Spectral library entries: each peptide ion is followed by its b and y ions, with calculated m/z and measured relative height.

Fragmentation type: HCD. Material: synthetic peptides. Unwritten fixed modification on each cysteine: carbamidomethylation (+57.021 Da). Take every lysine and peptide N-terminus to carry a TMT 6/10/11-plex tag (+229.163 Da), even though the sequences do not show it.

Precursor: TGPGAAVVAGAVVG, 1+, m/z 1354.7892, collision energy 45
• 1010.583 — 0.020 b10+;
• 953.562 — 0.030 b9+;
• 882.525 — 0.060 b8+;
• 783.456 — 0.200 b7+;
• 684.388 — 0.650 b6+;
• 613.351 — 1.000 b5+;
• 542.314 — 0.730 b4+;
• 485.292 — 0.080 b3+;
• 388.239 — 0.480 b2+;
• 331.218 — 0.560 b1+;
• 175.108 — 0.010 y2+

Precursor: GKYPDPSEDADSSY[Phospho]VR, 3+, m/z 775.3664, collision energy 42
• 1305.500 — 0.100 y11+;
• 1019.593 — 0.030 b5+;
• 992.372 — 0.030 y8+;
• 877.345 — 0.100 y7+;
• 817.409 — 0.030 b11++;
• 807.513 — 0.020 b3+;
• 806.308 — 0.020 y6+;
• 724.377 — 0.040 b9++;
• 691.281 — 0.240 y5+;
• 666.864 — 0.020 b8++;
• 644.450 — 0.030 b2+;
• 604.249 — 0.020 y4+;
• 602.342 — 0.020 b7++;
• 558.826 — 0.010 b6++;
• 510.300 — 1.000 b5++;
• 452.786 — 0.010 b4++;
• 404.260 — 0.120 b3++;
• 322.728 — 0.060 b2++;
• 287.192 — 0.030 b1+;
• 274.187 — 0.030 y2+;
• 175.119 — 0.200 y1+

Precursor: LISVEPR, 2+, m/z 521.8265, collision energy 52
• 700.399 — 0.010 y6+;
• 642.439 — 0.030 b4+;
• 587.315 — 0.030 y5+;
• 543.370 — 0.380 b3+;
• 500.283 — 0.010 y4+;
• 456.338 — 0.330 b2+;
• 343.254 — 0.580 b1+;
• 272.172 — 1.000 y2+;
• 175.119 — 0.890 y1+

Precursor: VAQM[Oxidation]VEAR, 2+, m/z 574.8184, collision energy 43
• 903.481 — 0.020 b6+;
• 774.438 — 0.020 b5+;
• 675.370 — 0.090 b4+;
• 528.334 — 0.400 b3+;
• 474.267 — 0.070 y4+;
• 400.276 — 0.270 b2+;
• 375.199 — 0.030 y3+;
• 329.239 — 0.310 b1+;
• 246.156 — 1.000 y2+;
• 175.119 — 0.590 y1+

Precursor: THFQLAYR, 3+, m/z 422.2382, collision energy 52
• 615.345 — 0.010 b3+;
• 522.303 — 0.060 y4+;
• 468.277 — 0.290 b2+;
• 409.219 — 0.140 y3+;
• 338.182 — 0.110 y2+;
• 331.218 — 1.000 b1+;
• 234.642 — 0.040 b2++;
• 175.119 — 0.550 y1+

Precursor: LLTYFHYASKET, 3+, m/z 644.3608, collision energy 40
• 1211.626 — 0.010 y8+;
• 1064.557 — 0.050 y7+;
• 1004.577 — 0.030 b6+;
• 927.498 — 0.370 y6+;
• 867.518 — 0.800 b5+;
• 764.435 — 0.610 y5+;
• 720.449 — 1.000 b4+;
• 693.398 — 0.350 y4+;
• 619.842 — 0.030 b8++;
• 606.366 — 0.120 y3+;
• 584.324 — 0.040 b7++;
• 557.386 — 0.940 b3+;
• 532.782 — 0.040 y7++;
• 502.792 — 0.140 b6++;
• 456.338 — 0.370 b2+;
• 343.254 — 0.330 b1+

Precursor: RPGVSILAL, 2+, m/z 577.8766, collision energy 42
• 1023.651 — 0.020 b8+;
• 952.614 — 0.060 b7+;
• 839.530 — 0.240 b6+;
• 769.482 — 0.010 y8+;
• 726.446 — 0.250 b5+;
• 639.414 — 0.030 b4+;
• 540.346 — 0.020 b3+;
• 512.329 — 0.140 b8++;
• 476.811 — 0.570 b7++;
• 420.269 — 0.640 b6++;
• 386.271 — 0.190 b1+;
• 363.727 — 1.000 b5++;
• 320.211 — 0.040 b4++;
• 316.223 — 0.010 y3+;
• 203.139 — 0.280 y2+;
• 132.102 — 0.270 y1+

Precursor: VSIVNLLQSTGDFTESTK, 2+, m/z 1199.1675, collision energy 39
• 1769.912 — 0.020 y14+;
• 1655.869 — 0.020 y13+;
• 1542.785 — 0.050 y12+;
• 1456.821 — 0.030 b12+;
• 1429.701 — 0.070 y11+;
• 1301.642 — 0.180 y10+;
• 1214.610 — 0.100 y9+;
• 1183.725 — 0.040 b9+;
• 1113.562 — 0.140 y8+;
• 1096.693 — 0.100 b8+;
• 1056.541 — 0.050 y7+;
• 968.634 — 0.230 b7+;
• 941.514 — 0.280 y6+;
• 855.550 — 0.500 b6+;
• 794.446 — 0.150 y5+;
• 742.466 — 0.820 b5+;
• 693.398 — 0.180 y4+;
• 628.423 — 0.580 b4+;
• 564.355 — 0.510 y3+;
• 529.355 — 0.760 b3+;
• 477.323 — 0.250 y2+;
• 416.271 — 1.000 b2+;
• 376.276 — 0.420 y1+;
• 329.239 — 0.570 b1+

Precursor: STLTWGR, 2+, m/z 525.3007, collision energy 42
• 818.461 — 0.060 b5+;
• 733.399 — 0.160 y6+;
• 632.382 — 1.000 b4+;
• 531.334 — 0.960 b3+;
• 519.267 — 0.190 y4+;
• 418.250 — 0.720 b2+;
• 317.202 — 0.360 b1+;
• 260.137 — 0.210 y4++;
• 232.140 — 0.200 y2+;
• 175.119 — 0.990 y1+

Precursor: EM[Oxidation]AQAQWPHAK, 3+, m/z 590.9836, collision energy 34
• 1090.519 — 0.090 b7+;
• 904.440 — 0.430 b6+;
• 867.504 — 0.060 y5+;
• 776.381 — 0.170 b5+;
• 705.344 — 0.170 b4+;
• 698.337 — 0.020 b10++;
• 681.424 — 1.000 y4+;
• 662.819 — 0.040 b9++;
• 633.351 — 0.020 y9++;
• 584.372 — 0.450 y3+;
• 577.285 — 0.070 b3+;
• 533.803 — 0.020 y7++;
• 506.248 — 0.050 b2+;
• 498.285 — 0.010 y6++;
• 447.313 — 0.680 y2+;
• 434.256 — 0.100 y5++;
• 376.276 — 0.250 y1+;
• 359.213 — 0.040 b1+;
• 341.216 — 0.930 y4++;
• 292.690 — 0.550 y3++

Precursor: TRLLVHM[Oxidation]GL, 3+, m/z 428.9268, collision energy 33
• 812.556 — 0.070 b5+;
• 713.487 — 0.020 b4+;
• 577.339 — 0.040 b8++;
• 548.829 — 0.030 b7++;
• 475.311 — 1.000 b6++;
• 473.218 — 0.010 y4+;
• 406.781 — 0.390 b5++;
• 357.247 — 0.060 b4++;
• 336.159 — 0.040 y3+;
• 244.163 — 0.030 b2++;
• 189.123 — 0.080 y2+;
• 132.102 — 0.070 y1+

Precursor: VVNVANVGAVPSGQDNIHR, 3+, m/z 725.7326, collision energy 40
• 1250.624 — 0.080 y12+;
• 1193.602 — 0.030 y11+;
• 1122.565 — 0.040 y10+;
• 1053.625 — 0.090 b9+;
• 1023.497 — 0.740 y9+;
• 982.588 — 0.170 b8+;
• 926.444 — 0.190 y8+;
• 925.567 — 0.090 b7+;
• 839.412 — 0.130 y7+;
• 826.498 — 0.870 b6+;
• 712.456 — 0.690 b5+;
• 654.332 — 0.070 y5+;
• 641.418 — 0.950 b4+;
• 542.350 — 1.000 b3+;
• 539.305 — 0.420 y4+;
• 512.252 — 0.060 y9++;
• 463.726 — 0.020 y8++;
• 428.307 — 0.230 b2+;
• 425.262 — 0.050 y3+;
• 329.239 — 0.230 b1+;
• 312.178 — 0.110 y2+;
• 175.119 — 0.420 y1+